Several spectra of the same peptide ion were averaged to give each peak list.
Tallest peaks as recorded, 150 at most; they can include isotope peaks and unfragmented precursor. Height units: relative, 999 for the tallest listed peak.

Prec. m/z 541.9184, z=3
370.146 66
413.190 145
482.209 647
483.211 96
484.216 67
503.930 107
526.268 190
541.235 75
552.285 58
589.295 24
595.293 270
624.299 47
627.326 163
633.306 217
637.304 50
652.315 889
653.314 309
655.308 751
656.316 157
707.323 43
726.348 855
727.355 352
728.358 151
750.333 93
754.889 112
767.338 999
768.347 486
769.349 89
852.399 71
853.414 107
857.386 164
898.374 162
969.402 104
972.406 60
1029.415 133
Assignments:
767.338 y6
652.315 y5
726.348 b7
655.308 b6
482.209 y3
768.347 y6 13C
727.355 b7 13C
653.314 y5 13C
595.293 y4
526.268 b5
857.386 b8
898.374 y7
656.316 b6 13C
728.358 b7 13C2
413.190 b4
1029.415 b10
969.402 y8
483.211 y3 13C
769.349 y6 13C2
972.406 b9
637.304 b6-H2O
Candidate sequences: {"AHFGLEAMDGLFC[+57.0215]R": "99%"}
Molecular formula: C71H106N20O20S2
Cleavages seen: 8 of 13
Stretches of unproven order: A1-G4, F12-R14

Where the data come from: Organism(s): Zea mays. Which fragmentation method? CID.